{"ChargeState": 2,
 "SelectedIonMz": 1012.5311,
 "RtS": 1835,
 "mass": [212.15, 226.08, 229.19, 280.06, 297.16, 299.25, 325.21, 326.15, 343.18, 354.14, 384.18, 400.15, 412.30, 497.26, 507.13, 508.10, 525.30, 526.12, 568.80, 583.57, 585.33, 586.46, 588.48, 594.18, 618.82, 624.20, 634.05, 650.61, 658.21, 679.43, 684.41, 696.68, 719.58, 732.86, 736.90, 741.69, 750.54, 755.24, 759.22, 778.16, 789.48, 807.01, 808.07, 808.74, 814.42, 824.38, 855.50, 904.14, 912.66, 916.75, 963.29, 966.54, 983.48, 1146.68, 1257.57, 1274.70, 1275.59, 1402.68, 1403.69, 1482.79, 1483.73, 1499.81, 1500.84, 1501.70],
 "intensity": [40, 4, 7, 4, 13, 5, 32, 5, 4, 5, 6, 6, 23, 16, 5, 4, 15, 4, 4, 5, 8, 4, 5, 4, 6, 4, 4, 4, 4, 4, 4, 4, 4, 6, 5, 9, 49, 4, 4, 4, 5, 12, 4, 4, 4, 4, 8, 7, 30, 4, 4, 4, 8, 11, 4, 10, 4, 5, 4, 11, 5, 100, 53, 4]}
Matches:
  ISPNIPQQYQNGVNAGPVK (very strong)
Mods: none
Molecular formula: C89H142N26O28
Monoisotopic mass: 2023.0487 Da
Error: -0.5 ppm
Cleavages seen: 12 of 18
Taxon: Ruminiclostridium cellulolyticum
Measured neutral mass: 2023.048 Da
Order taken from the database: I1-S2, P3-N4, N11-G12, N14-A15, P17-K19
Fragment assignments:
1499.81  y_14
1500.84  y_14 M+1
750.54  b_7 or y_14^2
325.21  y_3-18
912.66  y_17^2
412.30  b_4
497.26  a_5
525.30  b_5
807.01  y_15^2
1146.68  y_11
1482.79  y_14-17
1274.70  y_12
585.33  y_6
983.48  y_10
855.50  y_9
229.19  y_2-17
400.15  y_4
384.18  a_4
1483.73  y_14-17 M+1
1402.68  y_13
1275.59  y_12 M+1
586.46  y_6 M+1
343.18  y_3
1257.57  y_12-17
684.41  y_7
526.12  b_5 M+1
1403.69  y_13 M+1
966.54  y_10-17

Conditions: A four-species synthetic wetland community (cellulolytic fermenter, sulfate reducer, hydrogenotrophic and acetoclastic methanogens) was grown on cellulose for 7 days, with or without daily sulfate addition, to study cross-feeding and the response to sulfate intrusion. Protein cleavage by trypsin. Fragmentation by HCD; spectra measured on LTQ Orbitrap Elite. Fragment tolerance: 0.5 m/z.